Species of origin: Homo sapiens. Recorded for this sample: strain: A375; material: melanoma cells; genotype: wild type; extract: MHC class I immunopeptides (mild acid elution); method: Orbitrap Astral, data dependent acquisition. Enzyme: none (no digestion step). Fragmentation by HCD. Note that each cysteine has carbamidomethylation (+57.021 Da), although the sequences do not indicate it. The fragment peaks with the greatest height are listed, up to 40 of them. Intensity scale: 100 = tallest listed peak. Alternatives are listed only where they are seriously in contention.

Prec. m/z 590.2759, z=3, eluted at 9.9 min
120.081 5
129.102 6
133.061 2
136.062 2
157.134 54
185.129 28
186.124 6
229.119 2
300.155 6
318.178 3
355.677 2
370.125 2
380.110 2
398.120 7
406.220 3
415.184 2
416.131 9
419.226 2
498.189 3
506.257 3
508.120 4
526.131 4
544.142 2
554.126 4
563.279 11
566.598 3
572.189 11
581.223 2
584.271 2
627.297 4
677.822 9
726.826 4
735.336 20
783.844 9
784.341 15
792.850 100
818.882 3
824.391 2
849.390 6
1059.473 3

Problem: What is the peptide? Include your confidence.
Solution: ALDDTERGSGGFGSTGKN (confident)

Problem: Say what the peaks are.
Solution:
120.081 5 imm. F
129.102 6 n/a
133.061 2 y1
136.062 2 n/a
157.134 54 a2
185.129 28 b2
186.124 6 int(GK)
229.119 2 int(LD)
300.155 6 b3
318.178 3 y3
355.677 2 y7²⁺
370.125 2 n/a
380.110 2 n/a
398.120 7 n/a
406.220 3 n/a
415.184 2 b4
416.131 9 n/a
419.226 2 y4
498.189 3 n/a
506.257 3 y5
508.120 4 n/a
526.131 4 n/a
544.142 2 n/a
554.126 4 n/a
563.279 11 y6
566.598 3 y17³⁺
572.189 11 n/a
581.223 2 n/a
584.271 2 parent-H2O³⁺
627.297 4 y13²⁺
677.822 9 y14²⁺
726.826 4 y15-NH3²⁺
735.336 20 y15²⁺
783.844 9 y16-H2O²⁺
784.341 15 b7-NH3
792.850 100 y16²⁺
818.882 3 b17²⁺
824.391 2 y9
849.390 6 y17²⁺
1059.473 3 b11